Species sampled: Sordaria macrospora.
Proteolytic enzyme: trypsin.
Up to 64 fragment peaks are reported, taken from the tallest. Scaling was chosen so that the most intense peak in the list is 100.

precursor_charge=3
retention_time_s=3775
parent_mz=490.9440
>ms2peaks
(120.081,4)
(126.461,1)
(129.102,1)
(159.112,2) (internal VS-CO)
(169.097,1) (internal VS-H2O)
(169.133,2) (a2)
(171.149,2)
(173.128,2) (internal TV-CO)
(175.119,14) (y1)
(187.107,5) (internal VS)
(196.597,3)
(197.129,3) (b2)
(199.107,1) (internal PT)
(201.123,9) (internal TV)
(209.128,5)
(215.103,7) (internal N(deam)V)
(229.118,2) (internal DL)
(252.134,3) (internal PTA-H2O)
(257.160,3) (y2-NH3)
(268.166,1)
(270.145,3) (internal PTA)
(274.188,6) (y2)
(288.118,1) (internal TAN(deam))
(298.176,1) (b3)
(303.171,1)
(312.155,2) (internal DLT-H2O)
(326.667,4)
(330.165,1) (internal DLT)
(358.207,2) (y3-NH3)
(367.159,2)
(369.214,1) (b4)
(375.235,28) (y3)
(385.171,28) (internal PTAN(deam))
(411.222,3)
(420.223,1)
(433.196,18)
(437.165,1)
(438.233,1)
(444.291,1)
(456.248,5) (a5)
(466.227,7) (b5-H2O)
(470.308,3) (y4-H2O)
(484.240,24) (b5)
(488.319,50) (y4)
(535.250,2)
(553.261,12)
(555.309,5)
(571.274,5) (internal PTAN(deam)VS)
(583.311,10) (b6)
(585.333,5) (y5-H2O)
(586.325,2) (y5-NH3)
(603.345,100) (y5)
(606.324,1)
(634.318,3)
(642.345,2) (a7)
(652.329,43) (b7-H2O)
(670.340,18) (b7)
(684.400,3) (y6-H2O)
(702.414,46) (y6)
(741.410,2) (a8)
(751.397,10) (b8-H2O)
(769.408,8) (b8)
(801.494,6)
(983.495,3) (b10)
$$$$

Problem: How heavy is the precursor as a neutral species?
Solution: Mass (neutral) 1469.810 Da, computed as (m/z − 1.00728) × 3.

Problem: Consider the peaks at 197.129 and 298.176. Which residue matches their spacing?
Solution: Spacing 101.047 -> threonine (T), residue mass 101.048.

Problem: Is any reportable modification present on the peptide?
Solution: Yes, the peptide is modified: deamidation on N5.

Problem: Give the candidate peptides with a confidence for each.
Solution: VPTAN(deam)VSVVDLTVR (near certain, 98%)

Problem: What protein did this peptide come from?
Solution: Glyceraldehyde-3-phosphate dehydrogenase (GPD, Q8WZN0), residues 234 to 247.

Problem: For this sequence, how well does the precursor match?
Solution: The calculated m/z comes out at 490.9436, for an error of +0.8 ppm.

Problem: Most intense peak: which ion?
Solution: mz=603.345; ion=y5; description=the last 5 residues (DLTVR), charge 1+